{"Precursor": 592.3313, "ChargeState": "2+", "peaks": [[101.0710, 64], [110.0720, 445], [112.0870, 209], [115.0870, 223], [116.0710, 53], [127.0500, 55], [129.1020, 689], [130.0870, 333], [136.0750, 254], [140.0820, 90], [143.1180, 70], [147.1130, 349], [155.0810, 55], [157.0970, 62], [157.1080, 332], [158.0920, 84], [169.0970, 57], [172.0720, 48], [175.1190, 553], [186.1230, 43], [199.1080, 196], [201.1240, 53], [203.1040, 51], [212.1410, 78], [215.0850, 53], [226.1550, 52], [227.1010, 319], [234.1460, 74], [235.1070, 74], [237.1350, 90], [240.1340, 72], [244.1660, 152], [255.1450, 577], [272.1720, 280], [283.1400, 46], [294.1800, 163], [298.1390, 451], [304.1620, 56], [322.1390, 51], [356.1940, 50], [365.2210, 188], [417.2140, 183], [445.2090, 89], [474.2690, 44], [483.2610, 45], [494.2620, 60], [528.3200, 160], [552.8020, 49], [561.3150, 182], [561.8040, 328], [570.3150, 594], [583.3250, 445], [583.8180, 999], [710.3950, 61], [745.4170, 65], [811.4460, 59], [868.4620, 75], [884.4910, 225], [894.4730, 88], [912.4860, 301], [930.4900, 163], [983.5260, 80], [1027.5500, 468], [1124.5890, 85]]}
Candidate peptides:
1. RPGQSAITTPR 0.99
Calculated monoisotopic mass: 1182.6469 Da
Precursor mass error: +1.0 ppm
Source protein: Chorismate synthase aro-2 (aro-2, Q12640)
Protein's organism: Neurospora crassa
Neutral mass: 1182.648 Da
Residues the ladder does not order: G3-Q4, S5-A6
Annotated peaks: imm(Q) at 101.0710, imm(R-17) at 112.0870, int. PG at 155.0810, y1-18 at 157.1080, y1-17 at 158.0920, y1 at 175.1190, int. TP at 199.1080, int. TT at 203.1040, b2-17 at 237.1350, y2-17 at 255.1450, y2 at 272.1720, int. PGQ at 283.1400, y5^2+ at 294.1800, y3-17 at 356.1940, y4 at 474.2690, y5-17 at 570.3150, precursor-18^2+ at 583.3250, precursor-17^2+ at 583.8180, b7 at 710.3950, y7 at 745.4170, b8 at 811.4460, a9 at 884.4910, b9-18 at 894.4730, b9 at 912.4860, y9 at 930.4900, y10 at 1027.5500

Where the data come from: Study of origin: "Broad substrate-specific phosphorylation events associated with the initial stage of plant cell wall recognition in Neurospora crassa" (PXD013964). Source species: Neurospora crassa. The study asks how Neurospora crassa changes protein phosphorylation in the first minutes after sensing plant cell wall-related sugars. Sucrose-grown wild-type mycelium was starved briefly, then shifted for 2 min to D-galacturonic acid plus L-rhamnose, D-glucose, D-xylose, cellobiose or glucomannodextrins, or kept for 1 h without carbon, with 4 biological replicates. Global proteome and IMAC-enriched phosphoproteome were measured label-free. Conditions of this sample: strain: FGSC 2489; genotype: wild type; medium: Vogel's salts, pre-grown on 2% sucrose; treatment: glucomannodextrins; dose: 2 mM; time: 2 minute. Peptides were produced with trypsin as the protease. Which instrument? Q Exactive.